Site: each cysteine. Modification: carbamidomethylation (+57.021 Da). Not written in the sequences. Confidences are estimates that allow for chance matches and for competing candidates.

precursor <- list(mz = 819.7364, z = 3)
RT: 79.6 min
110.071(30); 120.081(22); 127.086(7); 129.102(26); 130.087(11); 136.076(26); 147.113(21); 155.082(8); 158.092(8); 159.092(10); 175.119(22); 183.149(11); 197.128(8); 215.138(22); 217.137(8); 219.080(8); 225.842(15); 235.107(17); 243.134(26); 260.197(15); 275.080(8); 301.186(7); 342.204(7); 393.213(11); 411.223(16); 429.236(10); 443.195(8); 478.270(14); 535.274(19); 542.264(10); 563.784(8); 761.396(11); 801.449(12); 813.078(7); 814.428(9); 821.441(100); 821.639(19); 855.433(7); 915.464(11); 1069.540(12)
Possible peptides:
1. CNPIISGLYQGAGGPGPGGFGAQGPK	90%
Modifications: only the fixed ones; Monoisotopic mass: 2456.1907 Da; Matched intensity: 30%; Bond coverage: 8 of 25; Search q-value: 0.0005; Source protein: Heat shock 70 kDa protein 1A (HSPA1A, P0DMV8); Taxon: Homo sapiens; Observed mass: 2456.187 Da; Cleavage: one end was not made by the enzyme; Stretches of unproven order: C1-N2, P3-L8, Y9-G13, P15-G16, P17-G18, G19-Q23, G24-P25
Marked peaks:
147.113	y1
301.186	y3
761.396	y8
915.464	y10
1069.540	y12
535.274	y12^2
563.784	y13^2
275.080	b2
855.433	b8
129.102	y1-18
130.087	y1-17
120.081	immonium F
136.076	immonium Y

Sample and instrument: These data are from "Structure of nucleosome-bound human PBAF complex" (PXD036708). Biological source: Homo sapiens. Structural study of the recombinant 13-subunit human PBAF chromatin remodeling complex bound to an in vitro acetylated nucleosome in the ADP-BeF3 state. Cross-linking mass spectrometry of the PBAF-nucleosome complex supported cryo-EM model building; the three runs are repeat injections of one cross-linked sample. Digestion was done with trypsin. Precursors were fragmented using HCD; instrument: Q Exactive.